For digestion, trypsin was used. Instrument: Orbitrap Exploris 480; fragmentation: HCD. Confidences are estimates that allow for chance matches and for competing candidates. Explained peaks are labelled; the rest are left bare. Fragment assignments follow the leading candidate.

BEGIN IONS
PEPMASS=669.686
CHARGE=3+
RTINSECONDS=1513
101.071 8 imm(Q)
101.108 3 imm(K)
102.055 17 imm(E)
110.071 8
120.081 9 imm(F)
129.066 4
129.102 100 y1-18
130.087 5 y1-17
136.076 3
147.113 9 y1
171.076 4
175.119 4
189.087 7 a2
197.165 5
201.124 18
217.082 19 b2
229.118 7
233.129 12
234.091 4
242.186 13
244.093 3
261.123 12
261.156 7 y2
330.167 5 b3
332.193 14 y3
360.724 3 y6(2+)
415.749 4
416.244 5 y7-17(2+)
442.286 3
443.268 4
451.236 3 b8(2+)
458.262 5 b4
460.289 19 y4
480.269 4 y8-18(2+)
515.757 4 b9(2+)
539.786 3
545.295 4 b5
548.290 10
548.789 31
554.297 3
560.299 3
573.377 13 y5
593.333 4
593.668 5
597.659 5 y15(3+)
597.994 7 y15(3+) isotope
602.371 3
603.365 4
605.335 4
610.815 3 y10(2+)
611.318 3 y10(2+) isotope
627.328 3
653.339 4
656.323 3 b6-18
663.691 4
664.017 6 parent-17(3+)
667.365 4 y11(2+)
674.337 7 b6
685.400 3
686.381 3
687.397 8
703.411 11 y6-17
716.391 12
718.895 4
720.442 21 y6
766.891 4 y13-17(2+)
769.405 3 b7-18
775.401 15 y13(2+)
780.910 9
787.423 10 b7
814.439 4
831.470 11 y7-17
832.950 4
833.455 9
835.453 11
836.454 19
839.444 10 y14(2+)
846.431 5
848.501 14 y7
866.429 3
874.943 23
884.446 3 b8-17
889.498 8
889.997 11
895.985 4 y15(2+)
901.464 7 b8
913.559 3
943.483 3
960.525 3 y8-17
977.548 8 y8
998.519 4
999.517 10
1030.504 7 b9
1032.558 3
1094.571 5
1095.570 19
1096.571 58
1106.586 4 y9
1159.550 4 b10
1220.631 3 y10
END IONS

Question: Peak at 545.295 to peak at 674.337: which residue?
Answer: Measured gap 129.042 versus residue mass 129.043: a match to glutamate (E).

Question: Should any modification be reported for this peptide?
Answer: Modifications to report: none.

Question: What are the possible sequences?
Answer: TDLKSELNEEQFIKANK, 99%